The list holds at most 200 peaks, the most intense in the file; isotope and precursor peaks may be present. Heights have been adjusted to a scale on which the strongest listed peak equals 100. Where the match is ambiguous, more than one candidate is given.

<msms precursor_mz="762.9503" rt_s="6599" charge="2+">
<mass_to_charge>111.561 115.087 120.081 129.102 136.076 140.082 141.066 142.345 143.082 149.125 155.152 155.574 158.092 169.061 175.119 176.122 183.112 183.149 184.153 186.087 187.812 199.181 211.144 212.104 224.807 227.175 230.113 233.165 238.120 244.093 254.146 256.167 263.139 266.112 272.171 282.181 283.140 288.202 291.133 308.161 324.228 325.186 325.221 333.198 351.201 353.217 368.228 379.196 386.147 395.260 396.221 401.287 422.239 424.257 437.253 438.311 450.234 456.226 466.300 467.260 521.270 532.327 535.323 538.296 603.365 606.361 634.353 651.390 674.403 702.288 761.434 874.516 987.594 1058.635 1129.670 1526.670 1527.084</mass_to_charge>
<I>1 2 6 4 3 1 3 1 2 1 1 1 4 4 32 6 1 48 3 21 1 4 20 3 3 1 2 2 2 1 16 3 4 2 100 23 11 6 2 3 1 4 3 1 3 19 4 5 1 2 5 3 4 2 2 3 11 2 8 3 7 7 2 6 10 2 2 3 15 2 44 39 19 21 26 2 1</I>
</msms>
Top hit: ANPIAAILSAAMLLR - very high
Chemical formula: C68H121N19O18S | Monoisotopic mass: 1523.8858 Da | Backbone bonds with an ion: 12 of 14 | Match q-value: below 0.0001 | Species: Priestia megaterium | Residues whose order the peaks leave open: A1-N2, L8-S9
Annotated peaks: 183.149 (int PI-CO) | 874.516 (y8) | 175.119 (y1) | 1129.670 (y11) | 282.181 (int PIA) | 186.087 (b2) | 1058.635 (y10) | 211.144 (int PI) | 987.594 (y9) | 353.217 (int PIAA) | 674.403 (y6) | 450.234 (b5-NH3) | 283.140 (b3) | 603.365 (y5) | 466.300 (int PIAAI) | 521.270 (b6-NH3) | 532.327 (y4) | 288.202 (y2) | 538.296 (b6) | 176.122 (y1 isotope) | 396.221 (b4) | 379.196 (b4-NH3) | 368.228 (a4) | 199.181 (int IL-CO) | 169.061 (b2-NH3) | 158.092 (a2) | 325.186 (int NPI) | 256.167 (int IAA) | 401.287 (y3) | 184.153 (int PI-CO isotope) | 467.260 (b5) | 212.104 (int NP) | 651.390 (b7) | 266.112 (b3-NH3) | 115.087 (int AA-CO) | 634.353 (b7-NH3) | 143.082 (int AA) | 230.113 (int SAA) | 227.175 (int IL)

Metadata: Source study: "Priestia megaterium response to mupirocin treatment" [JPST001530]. The sample was obtained from Priestia megaterium NBRC 15308 = ATCC 14581. The sample: strain: NBRC 15308 (ATCC 14581). The enzyme used for digestion was trypsin. MS used: Q Exactive.